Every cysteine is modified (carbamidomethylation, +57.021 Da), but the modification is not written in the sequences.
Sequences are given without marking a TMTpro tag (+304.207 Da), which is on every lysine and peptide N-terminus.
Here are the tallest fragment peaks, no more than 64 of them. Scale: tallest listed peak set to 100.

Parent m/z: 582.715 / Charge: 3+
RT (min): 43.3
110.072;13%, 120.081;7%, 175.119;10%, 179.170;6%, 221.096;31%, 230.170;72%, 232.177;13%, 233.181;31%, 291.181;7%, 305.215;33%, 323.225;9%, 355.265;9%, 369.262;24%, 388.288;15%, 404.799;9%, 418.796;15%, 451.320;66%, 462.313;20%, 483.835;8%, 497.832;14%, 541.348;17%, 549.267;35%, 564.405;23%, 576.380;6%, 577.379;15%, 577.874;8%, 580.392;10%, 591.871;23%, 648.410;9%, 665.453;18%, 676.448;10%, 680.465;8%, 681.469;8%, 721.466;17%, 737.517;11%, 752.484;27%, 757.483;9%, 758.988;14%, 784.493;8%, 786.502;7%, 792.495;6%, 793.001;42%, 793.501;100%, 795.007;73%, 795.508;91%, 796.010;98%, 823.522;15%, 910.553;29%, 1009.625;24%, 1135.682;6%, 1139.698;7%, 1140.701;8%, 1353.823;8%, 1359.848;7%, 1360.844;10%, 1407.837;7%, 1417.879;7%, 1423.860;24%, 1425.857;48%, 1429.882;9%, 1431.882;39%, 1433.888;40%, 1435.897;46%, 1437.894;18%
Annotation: 305.215 tag ion, 369.262 b1^2+, 418.796 b2^2+, 451.320 y1, 462.313 b3^2+, 497.832 b4^2+, 541.348 b5^2+, 564.405 y2, 591.871 b6^2+, 648.410 b7^2+, 665.453 y3, 737.517 b1, 752.484 y4, 823.522 y5, 910.553 y6, 1009.625 y7
Ranking: {"KVSASTLK": "99%"}
Molecular formula: C60[13C]21H143N13[15N]6O21
Explained intensity: 25%
Backbone bonds with an ion: 7 of 7
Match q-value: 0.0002
Protein: Zinc finger protein 638 (ZNF638, Q14966)
Neutral mass: 1745.123 Da
Residues whose order the peaks leave open: none

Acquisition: Experimental condition: organism: Homo sapiens; influenza A virus; strain: A549; material: cells; fraction: F13. The proteins underwent trypsin digestion. The peptide ions were fragmented by HCD.